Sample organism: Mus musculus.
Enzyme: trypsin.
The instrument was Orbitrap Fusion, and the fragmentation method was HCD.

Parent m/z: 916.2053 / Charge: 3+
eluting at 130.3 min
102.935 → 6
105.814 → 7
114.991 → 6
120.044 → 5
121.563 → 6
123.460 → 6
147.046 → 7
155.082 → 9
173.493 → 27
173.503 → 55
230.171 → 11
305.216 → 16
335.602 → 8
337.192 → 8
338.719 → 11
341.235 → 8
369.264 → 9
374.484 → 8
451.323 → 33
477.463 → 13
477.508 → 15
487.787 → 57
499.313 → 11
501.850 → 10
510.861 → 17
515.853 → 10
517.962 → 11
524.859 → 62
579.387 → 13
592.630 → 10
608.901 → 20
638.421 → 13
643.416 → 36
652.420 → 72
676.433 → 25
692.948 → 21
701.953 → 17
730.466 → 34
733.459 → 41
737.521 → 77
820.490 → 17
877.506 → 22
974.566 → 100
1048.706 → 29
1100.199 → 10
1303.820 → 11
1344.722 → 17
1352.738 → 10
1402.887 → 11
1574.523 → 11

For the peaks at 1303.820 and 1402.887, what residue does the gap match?
Delta = 99.067; match: valine (V) (residue mass 99.068).

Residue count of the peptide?
19 amino acid residues.

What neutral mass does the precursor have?
The calculation (m/z − 1.00728) × 3 returns 2745.594 Da.

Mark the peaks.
{"y1 +K(+304.21)": 451.323, "y2 +Q": 579.387, "y3 +P": 676.433, "y3(2+)": 338.719, "y4 +G": 733.459, "y5 +S": 820.490, "y6 +G": 877.506, "y7 +P": 974.566, "y7(2+)": 487.787, "y11": 1344.722, "b1 +(+304.21)-K(+304.21)": 737.521, "b1(2+)": 369.264, "b4 +PTL": 1048.706, "b4(2+)": 524.859, "b6(2+) +PA": 608.901, "b7 +S": 1303.820, "b7(2+)": 652.420, "b8 +V": 1402.887, "b8(2+)": 701.953, "b9(2+) +G": 730.466, "b4-18(2+)": 515.853, "b7-18(2+)": 643.416, "b8-18(2+)": 692.948, "int GP": 155.082, "cleaved tag": 305.216}

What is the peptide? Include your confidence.
(+304.21)-K(+304.21)PTLPASVGPSEPGSGPQK(+304.21)
Conf.: confident, 99%
Alternatives: none found